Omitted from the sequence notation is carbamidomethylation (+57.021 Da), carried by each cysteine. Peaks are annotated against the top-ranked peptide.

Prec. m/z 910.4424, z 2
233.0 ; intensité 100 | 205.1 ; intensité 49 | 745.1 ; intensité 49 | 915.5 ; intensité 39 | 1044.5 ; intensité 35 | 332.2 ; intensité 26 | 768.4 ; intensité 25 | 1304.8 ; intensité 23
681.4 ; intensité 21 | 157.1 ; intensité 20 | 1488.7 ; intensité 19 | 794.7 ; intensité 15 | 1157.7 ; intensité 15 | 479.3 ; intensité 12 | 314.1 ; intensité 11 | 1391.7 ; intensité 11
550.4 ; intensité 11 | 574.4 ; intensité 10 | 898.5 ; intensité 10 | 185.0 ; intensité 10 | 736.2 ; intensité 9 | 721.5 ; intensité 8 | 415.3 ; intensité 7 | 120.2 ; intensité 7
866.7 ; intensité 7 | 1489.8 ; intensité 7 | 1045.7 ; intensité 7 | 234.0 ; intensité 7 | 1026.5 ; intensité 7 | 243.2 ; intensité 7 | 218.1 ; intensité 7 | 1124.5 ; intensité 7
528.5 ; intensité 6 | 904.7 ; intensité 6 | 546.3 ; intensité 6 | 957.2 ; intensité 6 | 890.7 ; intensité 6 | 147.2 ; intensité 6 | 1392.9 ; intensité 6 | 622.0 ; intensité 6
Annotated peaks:
y1: 147.2
y2: 218.1
y4: 479.3
y5: 550.4
y6: 681.4
y7: 768.4
y8: 915.5
y9: 1044.5
y10: 1157.7
y11: 1304.8
y12: 1391.7
y13: 1488.7
y13++: 745.1
y14++: 794.7
b2: 233.0
b3: 332.2
y8-NH3: 898.5
y9-H2O: 1026.5
b3-H2O: 314.1
a2: 205.1
Imm-F: 120.2
y9 isotope: 1045.7
y13 isotope: 1489.8
Likeliest peptide: TMVPSFLEFSMANFAK (99%)
Formula: C84H126N18O23S2 | Mass error: +1.0 ppm | Bonds covered: 13 of 15 | Protein match: Putative regulator for granule-associated proteins (phaR, Q9APJ1) | Residues: 104-119

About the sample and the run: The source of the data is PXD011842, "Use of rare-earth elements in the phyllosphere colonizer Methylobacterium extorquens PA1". The sample was prepared from Methylorubrum extorquens PA1. The sample was digested using trypsin. Fragment spectra were generated by HCD and measured on Orbitrap Fusion. Fragment tolerance: 0.5 m/z.